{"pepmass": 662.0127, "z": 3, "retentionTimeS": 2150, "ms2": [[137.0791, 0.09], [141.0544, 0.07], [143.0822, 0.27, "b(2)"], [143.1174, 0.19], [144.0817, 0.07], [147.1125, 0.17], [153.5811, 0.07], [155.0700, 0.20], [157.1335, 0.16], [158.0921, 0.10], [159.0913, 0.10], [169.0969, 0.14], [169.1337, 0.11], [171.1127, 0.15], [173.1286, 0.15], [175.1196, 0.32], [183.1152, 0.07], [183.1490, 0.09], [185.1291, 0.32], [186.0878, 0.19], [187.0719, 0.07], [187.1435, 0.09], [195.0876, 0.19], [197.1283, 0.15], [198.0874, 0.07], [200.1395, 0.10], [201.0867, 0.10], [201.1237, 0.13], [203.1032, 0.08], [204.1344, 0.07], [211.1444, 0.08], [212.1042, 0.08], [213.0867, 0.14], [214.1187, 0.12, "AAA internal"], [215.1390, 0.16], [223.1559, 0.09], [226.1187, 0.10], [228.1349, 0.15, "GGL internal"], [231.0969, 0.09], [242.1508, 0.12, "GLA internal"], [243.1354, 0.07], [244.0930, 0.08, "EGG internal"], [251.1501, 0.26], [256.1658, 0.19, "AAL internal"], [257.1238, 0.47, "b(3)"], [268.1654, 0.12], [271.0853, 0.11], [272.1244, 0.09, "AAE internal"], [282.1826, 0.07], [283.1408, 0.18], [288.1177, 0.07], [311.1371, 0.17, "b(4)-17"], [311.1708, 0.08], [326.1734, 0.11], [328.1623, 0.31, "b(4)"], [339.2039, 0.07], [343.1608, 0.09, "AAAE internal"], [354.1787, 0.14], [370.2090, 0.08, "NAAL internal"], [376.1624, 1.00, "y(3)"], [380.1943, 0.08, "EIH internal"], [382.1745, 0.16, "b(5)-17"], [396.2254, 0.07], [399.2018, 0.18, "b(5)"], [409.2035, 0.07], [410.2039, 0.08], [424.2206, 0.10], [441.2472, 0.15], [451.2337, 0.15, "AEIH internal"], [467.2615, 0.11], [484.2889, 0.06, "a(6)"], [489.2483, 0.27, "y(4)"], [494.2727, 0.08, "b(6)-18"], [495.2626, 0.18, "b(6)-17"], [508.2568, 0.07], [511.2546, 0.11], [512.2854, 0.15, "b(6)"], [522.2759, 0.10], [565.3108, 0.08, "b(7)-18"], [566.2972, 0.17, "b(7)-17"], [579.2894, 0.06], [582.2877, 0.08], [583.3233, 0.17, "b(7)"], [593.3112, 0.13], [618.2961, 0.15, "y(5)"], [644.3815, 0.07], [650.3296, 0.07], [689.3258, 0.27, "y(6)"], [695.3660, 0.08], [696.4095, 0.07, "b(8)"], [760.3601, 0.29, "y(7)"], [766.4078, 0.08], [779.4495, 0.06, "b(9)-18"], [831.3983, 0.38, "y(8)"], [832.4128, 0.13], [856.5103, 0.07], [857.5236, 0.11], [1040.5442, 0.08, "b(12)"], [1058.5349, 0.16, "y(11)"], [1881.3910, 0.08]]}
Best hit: AANAALALTEGGLAAAEIHGY
Match confidence: 0.99
Modified residues: none
Elemental formula: C87H138N24O29
Intensity explained: 45%
Bonds covered: 15 of 20
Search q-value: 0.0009
Protein: Putative Outer membrane protein, OmpA/MotB family (NITMOv2_0198, A0A0K2G6R5)
Measured neutral mass: 1983.016 Da
Peptide ends: one end was not made by the enzyme
Order not shown by the fragments: T9-E10, H19-Y21

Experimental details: The sample derives from Nitrospira moscoviensis. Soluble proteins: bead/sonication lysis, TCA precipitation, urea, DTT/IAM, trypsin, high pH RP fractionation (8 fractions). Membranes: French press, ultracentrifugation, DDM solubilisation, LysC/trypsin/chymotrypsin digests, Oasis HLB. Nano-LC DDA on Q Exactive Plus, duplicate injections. The sample: strain: M-1; genome: NZ_CP011801.1; material: cells; medium: NOB mineral salts medium with nitrite; setting: membrane bioreactor, steady state; extract: membrane protein fraction (DDM solubilised). The proteins were cleaved with trypsin.